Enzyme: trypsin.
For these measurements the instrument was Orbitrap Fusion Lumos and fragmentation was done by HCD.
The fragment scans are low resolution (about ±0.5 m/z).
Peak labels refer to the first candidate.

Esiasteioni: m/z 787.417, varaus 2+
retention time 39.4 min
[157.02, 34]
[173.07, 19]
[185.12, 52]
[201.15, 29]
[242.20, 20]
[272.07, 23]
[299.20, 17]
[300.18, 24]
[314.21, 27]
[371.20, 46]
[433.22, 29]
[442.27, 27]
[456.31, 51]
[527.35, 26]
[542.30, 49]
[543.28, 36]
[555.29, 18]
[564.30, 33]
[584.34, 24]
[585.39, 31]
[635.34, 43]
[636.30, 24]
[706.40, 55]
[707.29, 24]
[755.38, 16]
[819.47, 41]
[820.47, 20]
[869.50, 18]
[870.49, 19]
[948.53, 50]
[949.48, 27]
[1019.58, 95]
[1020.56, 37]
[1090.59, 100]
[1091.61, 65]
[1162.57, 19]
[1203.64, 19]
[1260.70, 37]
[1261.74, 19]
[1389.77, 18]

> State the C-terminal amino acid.
Lysine (K)

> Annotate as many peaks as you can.
157.02 → a2
185.12 → b2
314.21 → b3
371.20 → b4
433.22 → y4
456.31 → a5
527.35 → a6
555.29 → b6
564.30 → y5
635.34 → y6
706.40 → y7
707.29 → y7 iso1
755.38 → b8
819.47 → y8
820.47 → y8 iso1
948.53 → y9
949.48 → y9 iso1
1019.58 → y10
1020.56 → y10 iso1
1090.59 → y11
1091.61 → y11 iso1
1203.64 → y12
1260.70 → y13
1261.74 → y13 iso1
1389.77 → y14

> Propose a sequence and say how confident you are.
ALEGLAAELAAMNATK [secure]

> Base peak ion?
m/z 1090.59 is assigned as y11, that is, the last 11 residues (AAELAAMNATK), charge 1+.

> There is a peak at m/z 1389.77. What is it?
The identity of the m/z 1389.77 peak is y14: the last 14 residues (EGLAAELAAMNATK), charge 1+.

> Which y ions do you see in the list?
y4, y5, y6, y7, y8, y9, y10, y11, y12, y13 and y14.